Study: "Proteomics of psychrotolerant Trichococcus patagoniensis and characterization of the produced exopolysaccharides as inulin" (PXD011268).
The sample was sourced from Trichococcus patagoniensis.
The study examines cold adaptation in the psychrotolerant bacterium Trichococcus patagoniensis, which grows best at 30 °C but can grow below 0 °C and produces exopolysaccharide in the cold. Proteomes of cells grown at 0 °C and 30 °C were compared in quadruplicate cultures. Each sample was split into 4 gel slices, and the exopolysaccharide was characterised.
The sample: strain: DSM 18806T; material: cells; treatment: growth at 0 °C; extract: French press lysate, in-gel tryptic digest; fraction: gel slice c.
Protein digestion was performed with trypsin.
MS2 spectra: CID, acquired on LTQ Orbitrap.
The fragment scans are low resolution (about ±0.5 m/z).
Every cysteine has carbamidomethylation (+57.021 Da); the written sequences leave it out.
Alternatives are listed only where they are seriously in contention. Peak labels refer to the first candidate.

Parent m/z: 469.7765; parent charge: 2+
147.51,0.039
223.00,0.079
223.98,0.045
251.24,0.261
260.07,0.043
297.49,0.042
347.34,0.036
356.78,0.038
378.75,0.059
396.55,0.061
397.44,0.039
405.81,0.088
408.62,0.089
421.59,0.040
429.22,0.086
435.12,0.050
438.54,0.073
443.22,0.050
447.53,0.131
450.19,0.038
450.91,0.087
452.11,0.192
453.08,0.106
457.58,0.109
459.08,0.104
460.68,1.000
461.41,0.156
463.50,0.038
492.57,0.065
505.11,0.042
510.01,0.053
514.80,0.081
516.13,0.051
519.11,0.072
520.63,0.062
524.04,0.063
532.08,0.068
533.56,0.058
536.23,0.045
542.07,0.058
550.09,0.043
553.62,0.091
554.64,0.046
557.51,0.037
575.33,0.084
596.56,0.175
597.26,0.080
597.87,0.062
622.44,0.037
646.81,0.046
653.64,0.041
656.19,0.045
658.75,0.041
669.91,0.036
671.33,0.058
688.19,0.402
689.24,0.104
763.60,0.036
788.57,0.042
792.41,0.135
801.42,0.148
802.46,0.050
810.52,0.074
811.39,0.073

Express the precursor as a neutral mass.
Neutral mass: 937.538 Da; formula: (m/z − 1.00728) × 2.

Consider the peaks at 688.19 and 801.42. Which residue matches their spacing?
With a residue mass of 113.08, leucine or isoleucine (L/I) matches the gap of 113.23.

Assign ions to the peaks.
575.33 (y5), 688.19 (y6 +L), 801.42 (y7 +L), 251.24 (b2 +HL), 792.41 (b7), 443.22 (y4-H2O), 671.33 (y6-NH3), 460.68 (precursor-H2O 2+), 689.24 (y6 isotope), 802.46 (y7 isotope)

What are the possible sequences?
HLLNKADK, probability 98%

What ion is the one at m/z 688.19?
The peak at m/z 688.19 is assigned to y6, which represents the last 6 residues (LNKADK), charge 1+.

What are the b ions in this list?
b2 and b7.

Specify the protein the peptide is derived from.
Phosphoglycerate kinase (pgk, A0A2T5IN96), residues 212 to 219.

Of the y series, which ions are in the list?
y5, y6 and y7.